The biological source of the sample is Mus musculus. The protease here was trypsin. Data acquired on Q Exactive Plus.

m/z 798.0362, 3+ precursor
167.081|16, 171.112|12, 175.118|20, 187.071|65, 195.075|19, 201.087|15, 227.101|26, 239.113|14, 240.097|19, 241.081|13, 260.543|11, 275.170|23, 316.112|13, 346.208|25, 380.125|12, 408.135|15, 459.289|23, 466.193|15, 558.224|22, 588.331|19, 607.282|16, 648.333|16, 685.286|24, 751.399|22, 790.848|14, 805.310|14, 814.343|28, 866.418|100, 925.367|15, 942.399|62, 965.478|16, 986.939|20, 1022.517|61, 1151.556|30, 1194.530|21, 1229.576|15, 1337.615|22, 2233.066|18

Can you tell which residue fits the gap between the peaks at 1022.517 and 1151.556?
The interval measures 129.039 and matches glutamate (E), residue mass 129.043.

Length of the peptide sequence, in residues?
Length: 22 residues.

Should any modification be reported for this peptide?
Modifications to report: none.

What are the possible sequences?
QQPEMAEAGLGEEGVDYELAQK - confident, 99%

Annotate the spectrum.
275.170,y2+
346.208,y3+
459.289,y4+
588.331,y5+
751.399,y6+
866.418,y7+
965.478,y8+
1022.517,y9+
1151.556,y10+
1337.615,y12+
685.286,b6+
814.343,b7+
942.399,b9+
239.113,b2-H2O+
240.097,b2-NH3+
466.193,b4-NH3+
925.367,b9-NH3+
171.112,int GL
187.071,int GE
201.087,int AE
227.101,int PE
316.112,int GEE
408.135,int DYE

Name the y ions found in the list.
y2, y3, y4, y5, y6, y7, y8, y9, y10 and y12.

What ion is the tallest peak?
The signal at m/z 866.418 is annotated y7+: the last 7 residues (DYELAQK), charge 1+.

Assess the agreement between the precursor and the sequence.
Error -1.4 ppm vs. calculated m/z 798.0373.